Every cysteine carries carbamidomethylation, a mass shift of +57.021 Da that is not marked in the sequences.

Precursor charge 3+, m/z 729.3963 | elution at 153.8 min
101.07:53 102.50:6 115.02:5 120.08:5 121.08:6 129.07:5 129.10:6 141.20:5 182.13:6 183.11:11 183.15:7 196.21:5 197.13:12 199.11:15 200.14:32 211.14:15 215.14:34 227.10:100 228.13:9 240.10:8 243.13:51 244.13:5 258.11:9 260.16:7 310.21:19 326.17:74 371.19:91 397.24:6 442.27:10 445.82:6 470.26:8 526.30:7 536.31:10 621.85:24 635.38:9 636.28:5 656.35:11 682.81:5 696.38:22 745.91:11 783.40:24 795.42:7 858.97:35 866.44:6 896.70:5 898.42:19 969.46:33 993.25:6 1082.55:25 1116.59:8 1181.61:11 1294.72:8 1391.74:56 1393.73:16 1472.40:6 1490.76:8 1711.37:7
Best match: IEQVPEVPLVLADGAEHIEK - confident
Molecular formula: C98H160N24O32; Monoisotopic mass: 2185.1630 Da; Precursor error: +1.8 ppm; Explained intensity: 82%; Cleavages seen: 12 of 19; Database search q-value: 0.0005; Species: Physcomitrium patens
Peak labels: {"227.10": "int PE", "371.19": "b3", "326.17": "int VPE", "1391.74": "y13", "101.07": "Imm-Q", "243.13": "b2", "858.97": "y16²⁺", "215.14": "a2", "969.46": "y9", "200.14": "int QV-CO", "1082.55": "y10", "783.40": "y7", "696.38": "y13²⁺", "898.42": "y8", "310.21": "int VPL", "211.14": "int PL", "199.11": "int PE-CO", "197.13": "int VP", "745.91": "y14²⁺", "1181.61": "y11", "536.31": "int PEVPL", "442.27": "a4", "228.13": "int QV", "258.11": "int EQ", "635.38": "int PEVPLV", "240.10": "int EQ-H2O", "1294.72": "y12", "470.26": "b4", "795.42": "b7", "183.15": "int PL-CO", "526.30": "y4", "129.10": "y1-H2O", "129.07": "int GA"}

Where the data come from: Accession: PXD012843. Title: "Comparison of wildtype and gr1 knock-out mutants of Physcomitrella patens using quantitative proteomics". Organism: Physcomitrium patens. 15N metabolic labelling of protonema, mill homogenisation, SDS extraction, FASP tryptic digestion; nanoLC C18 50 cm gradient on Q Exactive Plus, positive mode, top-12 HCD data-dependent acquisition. Sample conditions: material: protonema; treatment: low light; mixed genotypes: wild type background (plastid roGFP2 sensor line) and gr1 knockout. Enzyme: trypsin. The method of fragmentation was HCD.